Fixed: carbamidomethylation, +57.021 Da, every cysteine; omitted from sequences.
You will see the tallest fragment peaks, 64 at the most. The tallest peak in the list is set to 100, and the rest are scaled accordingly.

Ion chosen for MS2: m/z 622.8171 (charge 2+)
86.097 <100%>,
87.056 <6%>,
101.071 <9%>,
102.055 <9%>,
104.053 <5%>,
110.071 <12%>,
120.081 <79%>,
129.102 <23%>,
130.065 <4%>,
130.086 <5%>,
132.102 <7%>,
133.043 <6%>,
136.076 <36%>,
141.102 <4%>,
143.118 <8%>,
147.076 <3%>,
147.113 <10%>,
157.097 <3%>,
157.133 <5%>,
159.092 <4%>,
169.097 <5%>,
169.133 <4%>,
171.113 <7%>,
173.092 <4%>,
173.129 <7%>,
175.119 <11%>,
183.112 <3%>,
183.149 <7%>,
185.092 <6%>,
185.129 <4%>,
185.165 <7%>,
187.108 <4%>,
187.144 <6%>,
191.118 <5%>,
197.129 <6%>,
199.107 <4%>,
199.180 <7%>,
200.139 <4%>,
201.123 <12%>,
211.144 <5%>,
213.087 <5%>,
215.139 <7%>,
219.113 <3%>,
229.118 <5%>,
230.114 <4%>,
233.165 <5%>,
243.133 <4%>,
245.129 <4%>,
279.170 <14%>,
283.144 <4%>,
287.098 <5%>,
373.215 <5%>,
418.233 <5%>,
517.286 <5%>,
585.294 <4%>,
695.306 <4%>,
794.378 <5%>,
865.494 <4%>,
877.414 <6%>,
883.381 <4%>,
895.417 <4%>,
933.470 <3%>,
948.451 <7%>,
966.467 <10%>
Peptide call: AVSGGHADVTAFL
Est. probability: 75%
Other possibilities: none found
Fragment assignments: 132.102: y1, 279.170: y2, 171.113: b2, 695.306: b8, 794.378: b9, 895.417: b10, 966.467: b11, 877.414: b10-18, 948.451: b11-18, 143.118: a2, 169.097: internal VS-18, 173.092: internal TA, 173.129: internal VT-28, 183.112: internal VT-18, 187.108: internal VS, 191.118: internal AF-28, 201.123: internal VT, 219.113: internal AF, 86.097: imm. L/I, 110.071: imm. H, 120.081: imm. F

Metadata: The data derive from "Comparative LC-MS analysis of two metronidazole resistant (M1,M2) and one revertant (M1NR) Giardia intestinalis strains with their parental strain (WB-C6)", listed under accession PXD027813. The sample was obtained from Giardia lamblia ATCC 50803. For digestion, trypsin was used. Precursors were fragmented using HCD; instrument: Q Exactive Plus.